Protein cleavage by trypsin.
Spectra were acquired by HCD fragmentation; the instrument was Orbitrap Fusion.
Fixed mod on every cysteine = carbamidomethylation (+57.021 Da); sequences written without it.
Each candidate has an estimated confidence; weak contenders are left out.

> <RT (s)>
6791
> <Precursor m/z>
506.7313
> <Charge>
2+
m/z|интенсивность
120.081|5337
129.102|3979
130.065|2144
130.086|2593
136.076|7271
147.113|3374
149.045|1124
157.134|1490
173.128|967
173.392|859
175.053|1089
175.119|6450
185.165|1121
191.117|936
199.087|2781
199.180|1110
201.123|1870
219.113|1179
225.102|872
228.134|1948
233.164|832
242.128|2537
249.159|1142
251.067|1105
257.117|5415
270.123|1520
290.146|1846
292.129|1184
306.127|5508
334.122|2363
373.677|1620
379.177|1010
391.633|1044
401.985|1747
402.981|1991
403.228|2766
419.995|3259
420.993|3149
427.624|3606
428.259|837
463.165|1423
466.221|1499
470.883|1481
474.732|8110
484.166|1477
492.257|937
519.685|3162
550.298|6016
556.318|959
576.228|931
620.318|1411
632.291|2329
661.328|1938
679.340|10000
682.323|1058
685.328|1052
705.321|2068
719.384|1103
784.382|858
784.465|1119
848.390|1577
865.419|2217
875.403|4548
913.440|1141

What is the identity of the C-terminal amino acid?
Arginine, symbol R.

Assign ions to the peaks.
120.081 Imm-F; 175.119 y1; 270.123 b2-CH4SO; 290.146 y2; 306.127 a2; 334.122 b2; 403.228 y3; 463.165 b3; 474.732 precursor-CH4SO 2+; 550.298 y4; 661.328 y5-H2O; 679.340 y5; 848.390 y6-NH3; 865.419 y6

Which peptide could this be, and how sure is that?
M(ox)WEFLDR [0.99]

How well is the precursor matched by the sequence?
The computed m/z is 506.7315; the error is therefore -0.4 ppm.